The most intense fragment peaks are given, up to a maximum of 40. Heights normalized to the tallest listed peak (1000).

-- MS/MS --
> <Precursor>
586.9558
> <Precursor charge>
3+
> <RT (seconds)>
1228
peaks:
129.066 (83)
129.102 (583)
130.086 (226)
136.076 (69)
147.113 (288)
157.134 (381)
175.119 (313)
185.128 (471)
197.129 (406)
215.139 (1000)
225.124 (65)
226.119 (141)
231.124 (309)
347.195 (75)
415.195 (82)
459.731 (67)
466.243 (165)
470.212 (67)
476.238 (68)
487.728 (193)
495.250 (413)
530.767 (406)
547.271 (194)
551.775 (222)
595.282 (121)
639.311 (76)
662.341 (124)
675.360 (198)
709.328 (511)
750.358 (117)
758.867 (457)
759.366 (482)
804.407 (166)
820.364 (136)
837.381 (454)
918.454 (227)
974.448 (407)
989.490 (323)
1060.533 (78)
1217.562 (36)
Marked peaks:
y1 +R 175.119
y3 +QY 466.243
y4 +E 595.282
y5 +N 709.328
y6 +Q 837.381
y7 +H 974.448
y7^2 487.728
y8^2 +K 551.775
y9 +D 1217.562
y12^2 +GNK 758.867
y6-NH3 820.364
y12-NH3^2 750.358
b2-H2O 225.124
b6-H2O 639.311
a2 215.139
internal GNKD 415.195
immonium Y 136.076
y12^2 isotope 759.366
ID: EIGNKDKHQNEQYR (prob. 0.99)
Modifications: none
Chemical formula: C73H115N25O26
Monoisotopic mass: 1757.8445 Da
Error: +0.6 ppm
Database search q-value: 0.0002
Protein: Peroxisomal membrane protein 11C (PEX11C, Q9LQ73)
Residues: 158-171
Species: Arabidopsis thaliana

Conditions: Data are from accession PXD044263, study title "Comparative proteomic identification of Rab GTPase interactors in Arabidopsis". The sample was sourced from Arabidopsis thaliana. Sample conditions: strain: Col-0; material: roots; treatment: naphthyl acetic acid; dose: 5 µM; time: 3 days after treatment (17 days growth); medium: 0.3x Murashige and Skoog, 1% sucrose, liquid; extract: anti-GFP co-immunoprecipitation of crosslinked microsomes. Digestion enzyme: trypsin. Mass spectrometer used: Q Exactive.